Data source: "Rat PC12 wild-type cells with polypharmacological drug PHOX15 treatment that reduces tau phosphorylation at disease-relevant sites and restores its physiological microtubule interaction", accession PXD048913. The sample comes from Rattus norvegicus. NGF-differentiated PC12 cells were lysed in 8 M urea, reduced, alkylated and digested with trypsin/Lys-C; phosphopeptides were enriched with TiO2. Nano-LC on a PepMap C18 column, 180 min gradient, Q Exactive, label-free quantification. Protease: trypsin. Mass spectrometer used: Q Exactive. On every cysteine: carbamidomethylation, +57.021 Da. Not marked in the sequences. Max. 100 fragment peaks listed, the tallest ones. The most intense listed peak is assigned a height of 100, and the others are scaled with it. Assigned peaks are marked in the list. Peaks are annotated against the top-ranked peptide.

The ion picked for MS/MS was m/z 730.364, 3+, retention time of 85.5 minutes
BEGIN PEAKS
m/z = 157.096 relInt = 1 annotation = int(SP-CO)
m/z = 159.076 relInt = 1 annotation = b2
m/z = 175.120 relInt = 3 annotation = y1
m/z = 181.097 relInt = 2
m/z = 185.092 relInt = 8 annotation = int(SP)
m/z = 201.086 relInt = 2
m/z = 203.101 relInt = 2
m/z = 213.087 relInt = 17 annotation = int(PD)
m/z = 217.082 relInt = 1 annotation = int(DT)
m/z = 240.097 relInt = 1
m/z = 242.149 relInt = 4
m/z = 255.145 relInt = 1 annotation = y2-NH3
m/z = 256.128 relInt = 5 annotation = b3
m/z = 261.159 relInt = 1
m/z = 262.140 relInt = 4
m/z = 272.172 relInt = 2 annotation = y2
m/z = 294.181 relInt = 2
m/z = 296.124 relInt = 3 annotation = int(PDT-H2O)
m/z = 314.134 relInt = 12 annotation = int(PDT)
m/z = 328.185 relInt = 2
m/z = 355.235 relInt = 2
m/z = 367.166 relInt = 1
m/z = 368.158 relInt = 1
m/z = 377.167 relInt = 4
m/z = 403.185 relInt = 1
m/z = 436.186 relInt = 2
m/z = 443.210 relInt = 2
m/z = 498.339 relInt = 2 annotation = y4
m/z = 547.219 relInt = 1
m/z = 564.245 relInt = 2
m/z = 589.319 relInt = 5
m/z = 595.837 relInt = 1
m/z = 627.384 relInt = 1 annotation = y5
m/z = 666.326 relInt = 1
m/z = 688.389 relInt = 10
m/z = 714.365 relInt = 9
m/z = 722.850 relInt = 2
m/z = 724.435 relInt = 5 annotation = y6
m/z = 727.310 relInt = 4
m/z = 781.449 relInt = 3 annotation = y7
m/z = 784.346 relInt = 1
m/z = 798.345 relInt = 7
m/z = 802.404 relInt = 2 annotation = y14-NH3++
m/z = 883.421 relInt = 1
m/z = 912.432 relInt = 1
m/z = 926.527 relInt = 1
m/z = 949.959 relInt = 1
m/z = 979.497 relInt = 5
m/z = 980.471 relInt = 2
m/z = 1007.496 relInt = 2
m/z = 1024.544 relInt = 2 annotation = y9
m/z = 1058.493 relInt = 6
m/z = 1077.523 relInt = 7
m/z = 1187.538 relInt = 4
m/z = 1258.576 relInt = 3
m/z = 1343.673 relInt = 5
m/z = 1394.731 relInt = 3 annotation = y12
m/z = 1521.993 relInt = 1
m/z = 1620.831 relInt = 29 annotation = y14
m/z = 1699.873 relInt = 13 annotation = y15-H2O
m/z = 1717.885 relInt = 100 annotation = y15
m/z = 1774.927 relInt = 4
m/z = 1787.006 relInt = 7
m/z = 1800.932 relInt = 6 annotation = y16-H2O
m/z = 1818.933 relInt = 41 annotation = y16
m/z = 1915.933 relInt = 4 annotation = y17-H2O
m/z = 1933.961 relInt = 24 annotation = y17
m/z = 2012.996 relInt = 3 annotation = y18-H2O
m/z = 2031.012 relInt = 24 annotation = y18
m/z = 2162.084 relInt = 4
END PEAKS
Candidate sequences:
  ASPDTPPERVDENGPELLPR - 0.99
PTMs: none; Chemical formula: C93H149N27O34; Monoisotopic mass: 2188.0760 Da; Bond coverage: 13 of 19; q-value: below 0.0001